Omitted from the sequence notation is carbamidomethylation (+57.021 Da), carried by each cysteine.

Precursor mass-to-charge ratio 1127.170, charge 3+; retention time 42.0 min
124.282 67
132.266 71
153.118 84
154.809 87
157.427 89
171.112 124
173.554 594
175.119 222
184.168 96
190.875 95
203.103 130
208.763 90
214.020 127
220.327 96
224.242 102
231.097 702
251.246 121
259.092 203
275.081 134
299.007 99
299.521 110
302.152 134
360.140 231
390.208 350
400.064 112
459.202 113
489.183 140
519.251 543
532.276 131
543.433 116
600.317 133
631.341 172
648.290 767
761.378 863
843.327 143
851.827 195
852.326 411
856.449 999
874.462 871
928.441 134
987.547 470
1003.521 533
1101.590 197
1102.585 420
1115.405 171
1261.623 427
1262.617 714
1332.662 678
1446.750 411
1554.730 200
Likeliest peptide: TEEEVCSALHDSDNDM[Oxidation]VVACNLLLEESQR
Match probability: 0.90
Other candidates: none found
Theoretical neutral mass: 3378.4650 Da | Explained intensity: 59% | Bonds covered: 14 of 28 | Order not fixed by the main ion series: T1-E2, V5-D15, M16-V18, S27-Q28
Explained peaks: {"int. VA": 171.112, "y1": 175.119, "a2": 203.103, "b2": 231.097, "int. EE": 259.092, "int. CN": 275.081, "b3": 360.140, "y3": 390.208, "int. ACNL": 459.202, "b4": 489.183, "y4": 519.251, "y5": 648.290, "y6": 761.378, "b15^2": 851.827, "y7-18": 856.449, "y7": 874.462, "y8": 987.547, "y9": 1101.590, "y10": 1261.623, "y11": 1332.662}

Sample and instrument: Protease for the digest: trypsin. For these measurements the instrument was Orbitrap Fusion.